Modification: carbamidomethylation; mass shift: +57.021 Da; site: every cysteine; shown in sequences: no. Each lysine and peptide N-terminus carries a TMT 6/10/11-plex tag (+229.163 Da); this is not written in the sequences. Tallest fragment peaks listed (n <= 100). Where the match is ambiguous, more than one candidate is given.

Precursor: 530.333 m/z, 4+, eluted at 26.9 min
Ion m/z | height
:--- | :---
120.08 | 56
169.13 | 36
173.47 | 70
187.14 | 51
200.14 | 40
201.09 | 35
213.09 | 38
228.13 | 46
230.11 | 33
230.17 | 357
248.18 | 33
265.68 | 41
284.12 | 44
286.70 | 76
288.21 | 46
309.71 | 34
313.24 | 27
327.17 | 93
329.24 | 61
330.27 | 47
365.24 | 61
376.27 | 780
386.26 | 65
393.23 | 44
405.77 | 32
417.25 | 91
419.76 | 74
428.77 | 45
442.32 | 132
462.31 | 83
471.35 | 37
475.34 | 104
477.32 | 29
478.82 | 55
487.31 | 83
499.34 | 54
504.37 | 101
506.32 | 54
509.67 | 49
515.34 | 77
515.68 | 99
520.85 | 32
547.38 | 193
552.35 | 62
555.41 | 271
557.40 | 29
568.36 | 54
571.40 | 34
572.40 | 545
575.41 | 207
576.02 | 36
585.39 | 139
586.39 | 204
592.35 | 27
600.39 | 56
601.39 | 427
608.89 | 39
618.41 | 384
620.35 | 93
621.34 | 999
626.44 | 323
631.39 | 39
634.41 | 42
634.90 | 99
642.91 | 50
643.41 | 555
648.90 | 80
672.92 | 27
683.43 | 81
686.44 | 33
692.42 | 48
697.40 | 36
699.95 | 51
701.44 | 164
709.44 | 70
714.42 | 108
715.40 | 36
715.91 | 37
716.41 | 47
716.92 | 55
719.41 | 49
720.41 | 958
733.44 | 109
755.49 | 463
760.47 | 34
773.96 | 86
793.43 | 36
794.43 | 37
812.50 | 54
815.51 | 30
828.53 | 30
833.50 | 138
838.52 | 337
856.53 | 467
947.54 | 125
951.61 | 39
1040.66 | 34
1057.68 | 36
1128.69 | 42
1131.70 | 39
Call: YIDVINLKEPVK
How sure: 99%
Modified residues: only the fixed ones
Molecular formula: C91[13C]12H171N18[15N]3O25
Calculated monoisotopic mass: 2117.3069 Da
Share of listed intensity explained: 49%
Precursor neutral mass: 2117.303 Da
Order not shown by the fragments: L7-K8
Peak identities: 200.14 int(IN-CO); 228.13 int(IN); 230.17 intact tag; 286.70 y3++; 365.24 a1; 376.27 y1; 393.23 b1; 471.35 int(LK); 475.34 y2; 487.31 int(KE); 506.32 b2; 520.85 y5-H2O++; 572.40 y3; 585.39 int(NLK); 586.39 y6++; 600.39 int(LKE); 621.34 b3; 634.41 y7-H2O++; 634.90 y7-NH3++; 643.41 y7++; 683.43 y4-H2O; 692.42 a4; 699.95 y8++; 701.44 y4; 709.44 b8++; 720.41 b4; 773.96 b9++; 833.50 b5; 947.54 b6

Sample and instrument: Sample origin: Thermochaetoides thermophila. The sample: strain: CGMCC 3.17990; material: mycelium; medium: CCM medium; time: 3 days growth; temperature: 30, 50 and 55 °C mixed in one TMT set; fraction: 16. Proteins were proteolysed with trypsin. Tandem mass spectra were obtained on Q Exactive Plus by means of HCD fragmentation.